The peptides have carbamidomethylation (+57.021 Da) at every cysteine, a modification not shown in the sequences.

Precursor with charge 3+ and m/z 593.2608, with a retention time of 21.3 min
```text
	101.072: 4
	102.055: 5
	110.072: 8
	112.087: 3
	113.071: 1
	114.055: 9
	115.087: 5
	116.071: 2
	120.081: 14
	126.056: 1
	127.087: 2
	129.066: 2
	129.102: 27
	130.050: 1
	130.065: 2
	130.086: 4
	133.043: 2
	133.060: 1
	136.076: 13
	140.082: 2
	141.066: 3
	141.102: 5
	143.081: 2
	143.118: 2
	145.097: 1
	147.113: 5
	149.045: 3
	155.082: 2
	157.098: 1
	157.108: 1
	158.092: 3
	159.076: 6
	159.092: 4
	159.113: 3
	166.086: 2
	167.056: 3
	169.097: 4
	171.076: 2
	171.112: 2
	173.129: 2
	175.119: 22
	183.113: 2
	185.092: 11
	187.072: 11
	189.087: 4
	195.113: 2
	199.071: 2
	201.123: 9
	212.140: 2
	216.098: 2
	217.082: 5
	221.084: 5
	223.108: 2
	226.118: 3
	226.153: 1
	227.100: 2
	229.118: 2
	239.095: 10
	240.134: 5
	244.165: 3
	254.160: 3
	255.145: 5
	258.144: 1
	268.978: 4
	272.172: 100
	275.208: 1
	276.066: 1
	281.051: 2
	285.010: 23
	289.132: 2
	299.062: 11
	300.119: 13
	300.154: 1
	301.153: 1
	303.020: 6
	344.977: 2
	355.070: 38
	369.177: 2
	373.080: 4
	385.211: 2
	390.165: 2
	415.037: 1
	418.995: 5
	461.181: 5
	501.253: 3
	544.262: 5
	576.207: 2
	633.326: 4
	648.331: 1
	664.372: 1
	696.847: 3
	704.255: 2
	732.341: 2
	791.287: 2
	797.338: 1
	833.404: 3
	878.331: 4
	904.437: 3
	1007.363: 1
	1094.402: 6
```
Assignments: 175.119: y1; 272.172: y2; 732.341: y6; 797.338: y15 2+; 114.055: b1; 185.092: b2; 300.119: b3; 157.108: y1-H2O; 158.092: y1-NH3; 254.160: y2-H2O; 255.145: y2-NH3; 157.098: a2; 216.098: int(SGA); 300.154: int(ADI); 301.153: int(KGD); 461.181: int(DCKG); 102.055: Imm-E; 112.087: Imm-R-NH3; 133.043: Imm-C(cam)
Candidates, best first:
  (ac)-AADISESSGADCKGDPR, strong
Molecular formula: C69H112N22O31S
Theoretical neutral mass: 1776.7585 Da
Mass error: +1.2 ppm
Bond coverage: 6 of 16
Protein match: Density-regulated protein (DENR, O43583)
Location: 2-18
Precursor neutral mass: 1776.761 Da

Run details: The origin of the sample is Homo sapiens. Experimental condition: material: peripheral blood mononuclear cells; treatment: untreated control; extract: nuclear proteins; method: Q Exactive LC-MS/MS. Cleavage enzyme: trypsin. The technique used to fragment the peptides was HCD.